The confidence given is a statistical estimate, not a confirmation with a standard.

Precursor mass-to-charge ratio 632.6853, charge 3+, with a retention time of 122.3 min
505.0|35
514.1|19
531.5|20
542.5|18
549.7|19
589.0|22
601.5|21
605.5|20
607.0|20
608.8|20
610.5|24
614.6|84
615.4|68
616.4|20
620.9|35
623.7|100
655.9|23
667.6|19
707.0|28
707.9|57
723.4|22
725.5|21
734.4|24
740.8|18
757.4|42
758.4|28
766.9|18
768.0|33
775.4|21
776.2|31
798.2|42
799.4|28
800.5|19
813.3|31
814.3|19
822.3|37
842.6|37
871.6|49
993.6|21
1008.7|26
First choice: VIETPFIAGVAMNGIEVK(+8) (highly likely)
PTMs: a heavy SILAC label on K18
Matched intensity: 22%
Bonds covered: 6 of 17
Protein match: Flotillin-like protein FloA (floA, A6QHB6)
Residues: 130-147
Order not fixed by the main ion series: V1-I2, E3-F6, I7-V10, M12-I15, V17-K18
Peak identities: {"871.6": "b17++ or b8", "798.2": "y7", "757.4": "b15++", "822.3": "b16++", "842.6": "y16++", "799.4": "y7 iso1", "605.5": "y12++", "514.1": "b10++"}

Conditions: The sample was prepared from Staphylococcus aureus subsp. aureus str. Newman. Digestion: trypsin. Fragmentation was carried out by CID. The fragment scans are low resolution (about ±0.5 m/z).